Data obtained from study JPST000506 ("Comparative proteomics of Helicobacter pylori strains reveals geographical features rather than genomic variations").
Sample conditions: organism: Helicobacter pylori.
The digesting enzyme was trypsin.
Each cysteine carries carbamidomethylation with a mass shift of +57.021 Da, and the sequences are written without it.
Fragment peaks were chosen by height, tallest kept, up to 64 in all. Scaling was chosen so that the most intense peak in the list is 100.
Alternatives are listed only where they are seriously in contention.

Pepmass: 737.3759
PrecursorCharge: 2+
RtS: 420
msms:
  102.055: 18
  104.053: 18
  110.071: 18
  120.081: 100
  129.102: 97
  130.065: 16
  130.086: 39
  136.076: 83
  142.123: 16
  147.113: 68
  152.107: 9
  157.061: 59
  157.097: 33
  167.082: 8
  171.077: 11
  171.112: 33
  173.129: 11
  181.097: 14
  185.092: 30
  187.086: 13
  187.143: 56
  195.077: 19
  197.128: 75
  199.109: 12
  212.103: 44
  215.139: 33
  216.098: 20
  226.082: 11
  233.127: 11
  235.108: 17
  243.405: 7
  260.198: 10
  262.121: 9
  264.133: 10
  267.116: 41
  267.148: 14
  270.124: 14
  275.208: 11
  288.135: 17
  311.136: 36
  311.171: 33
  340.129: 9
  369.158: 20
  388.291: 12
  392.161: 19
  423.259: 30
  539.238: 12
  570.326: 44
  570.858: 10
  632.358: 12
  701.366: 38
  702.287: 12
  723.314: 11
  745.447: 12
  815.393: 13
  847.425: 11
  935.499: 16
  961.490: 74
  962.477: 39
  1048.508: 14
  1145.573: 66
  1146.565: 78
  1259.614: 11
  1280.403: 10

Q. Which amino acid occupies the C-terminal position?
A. K = lysine.

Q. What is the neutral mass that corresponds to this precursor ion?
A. First m/z − 1.00728, then × 2: 1472.737 Da.

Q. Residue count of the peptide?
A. The peptide is 12 residues long.

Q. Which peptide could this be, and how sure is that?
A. LTNPSPYMFYIK - confident, 99%

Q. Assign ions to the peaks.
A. 147.113 -> y1, 260.198 -> y2, 423.259 -> y3, 570.326 -> y4, 701.366 -> y5, 961.490 -> y7, 1048.508 -> y8, 1145.573 -> y9, 1259.614 -> y10, 215.139 -> b2, 129.102 -> y1-H2O, 130.086 -> y1-NH3, 197.128 -> b2-H2O, 311.171 -> b3-H2O, 187.143 -> a2, 157.097 -> internal PS-CO, 167.082 -> internal PS-H2O, 185.092 -> internal PS, 212.103 -> internal NP, 216.098 -> internal TN, 392.161 -> internal PYM, 723.314 -> internal PSPYMF, 104.053 -> immonium M, 120.081 -> immonium F, 136.076 -> immonium Y